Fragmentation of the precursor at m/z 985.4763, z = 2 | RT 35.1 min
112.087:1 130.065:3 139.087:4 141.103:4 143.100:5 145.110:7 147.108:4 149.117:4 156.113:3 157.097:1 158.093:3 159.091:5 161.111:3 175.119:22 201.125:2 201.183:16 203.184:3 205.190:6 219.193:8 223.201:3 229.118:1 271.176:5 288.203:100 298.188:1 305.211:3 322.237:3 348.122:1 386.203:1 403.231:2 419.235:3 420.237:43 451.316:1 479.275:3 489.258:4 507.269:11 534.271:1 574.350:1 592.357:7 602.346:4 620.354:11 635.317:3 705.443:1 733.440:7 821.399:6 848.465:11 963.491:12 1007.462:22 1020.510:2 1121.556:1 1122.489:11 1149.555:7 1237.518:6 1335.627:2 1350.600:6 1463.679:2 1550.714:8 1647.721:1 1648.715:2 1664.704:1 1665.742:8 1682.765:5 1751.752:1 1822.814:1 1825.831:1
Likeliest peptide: [iTRAQ8plex]-DSLLDDGEWTMDIR [99%]
Mods: an iTRAQ 8-plex tag on the N-terminus
Theoretical neutral mass: 1968.9406 Da
Precursor mass error: -1.3 ppm
Bonds covered: 13 of 13
Source protein: Profilin (A0A3Q1GJA8)
Residues: 75-88
Neutral mass: 1968.938 Da
Order not fixed by the main ion series: none
Explained peaks:
112.087 1 Imm-R-NH3
130.065 3 none
139.087 4 none
141.103 4 none
143.100 5 none
145.110 7 none
147.108 4 none
149.117 4 none
156.113 3 none
157.097 1 none
158.093 3 y1-NH3
159.091 5 Imm-W
161.111 3 none
175.119 22 y1
201.125 2 int(SL)
201.183 16 none
203.184 3 none
205.190 6 none
219.193 8 none
223.201 3 none
229.118 1 int(LD)
271.176 5 y2-NH3
288.203 100 y2
298.188 1 none
305.211 3 cleaved tag
322.237 3 none
348.122 1 int(TMD)
386.203 1 y3-NH3
403.231 2 y3
419.235 3 none
420.237 43 b1
451.316 1 none
479.275 3 a2
489.258 4 b2-H2O
507.269 11 b2
534.271 1 y4
574.350 1 none
592.357 7 a3
602.346 4 b3-H2O
620.354 11 b3
635.317 3 y5
705.443 1 a4
733.440 7 b4
821.399 6 y6
848.465 11 b5
963.491 12 b6
1007.462 22 y8
1020.510 2 b7
1121.556 1 a8
1122.489 11 y9
1149.555 7 b8
1237.518 6 y10
1335.627 2 b9
1350.600 6 y11
1463.679 2 y12
1550.714 8 y13
1647.721 1 none
1648.715 2 none
1664.704 1 none
1665.742 8 none
1682.765 5 b12
1751.752 1 none
1822.814 1 none
1825.831 1 none

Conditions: The sample derives from Acanthochromis polyacanthus. The proteins had been digested by trypsin. These spectra were measured on Q Exactive HF.